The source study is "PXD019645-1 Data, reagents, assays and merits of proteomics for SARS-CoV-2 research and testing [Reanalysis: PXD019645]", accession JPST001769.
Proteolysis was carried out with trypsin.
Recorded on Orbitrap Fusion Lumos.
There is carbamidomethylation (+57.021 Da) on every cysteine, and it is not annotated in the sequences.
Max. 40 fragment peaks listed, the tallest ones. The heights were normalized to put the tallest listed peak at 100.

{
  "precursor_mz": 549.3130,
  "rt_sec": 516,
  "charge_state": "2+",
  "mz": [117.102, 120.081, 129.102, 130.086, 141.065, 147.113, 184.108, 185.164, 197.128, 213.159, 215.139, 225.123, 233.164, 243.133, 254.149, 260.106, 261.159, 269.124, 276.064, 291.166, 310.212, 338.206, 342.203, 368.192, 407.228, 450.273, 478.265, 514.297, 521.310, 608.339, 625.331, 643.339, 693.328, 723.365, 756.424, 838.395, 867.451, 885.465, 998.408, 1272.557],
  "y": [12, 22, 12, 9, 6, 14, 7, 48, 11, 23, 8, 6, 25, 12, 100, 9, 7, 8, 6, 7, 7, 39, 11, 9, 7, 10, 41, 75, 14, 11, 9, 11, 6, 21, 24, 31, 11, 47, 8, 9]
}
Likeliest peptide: VLELEPGNVK
Confidence: 0.99
Molecular formula: C49H84N12O16; Precursor error: -1.3 ppm; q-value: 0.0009; Residues the ladder does not order: V1-L2, P6-V9
Peak annotations:
ion	m/z
y1	147.113
y5	514.297
y6	643.339
y7	756.424
y8	885.465
b2	213.159
b3	342.203
y1-H2O	129.102
y1-NH3	130.086
y6-H2O	625.331
y8-H2O	867.451
a2	185.164
PGN internal	269.124
PGNV internal	368.192